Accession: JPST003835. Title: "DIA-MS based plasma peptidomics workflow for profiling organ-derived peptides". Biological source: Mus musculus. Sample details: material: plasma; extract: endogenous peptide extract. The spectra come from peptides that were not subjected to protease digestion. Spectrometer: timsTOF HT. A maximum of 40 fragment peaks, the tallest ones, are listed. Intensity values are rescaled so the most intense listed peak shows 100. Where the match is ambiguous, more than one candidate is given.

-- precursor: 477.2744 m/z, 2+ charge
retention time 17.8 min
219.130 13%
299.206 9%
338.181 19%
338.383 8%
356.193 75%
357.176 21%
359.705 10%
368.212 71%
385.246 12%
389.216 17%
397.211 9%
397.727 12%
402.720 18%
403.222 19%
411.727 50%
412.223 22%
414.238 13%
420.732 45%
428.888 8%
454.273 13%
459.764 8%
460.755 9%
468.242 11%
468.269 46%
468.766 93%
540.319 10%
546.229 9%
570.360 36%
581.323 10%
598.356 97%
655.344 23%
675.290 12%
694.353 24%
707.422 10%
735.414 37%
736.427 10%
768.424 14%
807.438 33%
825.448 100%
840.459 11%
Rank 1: KGIDAIHSI
Confidence: 99%
Next best: none
Formula: C42H72N12O13
Mass error: +0.1 ppm
Share of listed intensity explained: 76%
Bonds covered: 7 of 8
Source protein: Bridge-like lipid transfer protein family member 3B (Bltp3b, A2RSJ4)
Residues: 1037-1045
Protein's organism: Mus musculus
Observed mass: 952.534 Da
Order not shown by the fragments: A5-I6
Assignments: 825.448 y8 | 598.356 b6 | 468.766 prec-NH3^2 | 356.193 y3 | 368.212 b7^2 | 411.727 b8^2 | 468.269 prec-H2O^2 | 735.414 b7 | 570.360 a6 | 807.438 y8-H2O | 655.344 y6 | 357.176 internal GIDA | 338.181 y3-H2O | 402.720 b8-H2O^2 | 768.424 y7 | 414.238 b4 | 468.242 b5-NH3 | 540.319 y5 | 581.323 b6-NH3 | 707.422 a7 | 397.211 b4-NH3 | 299.206 b3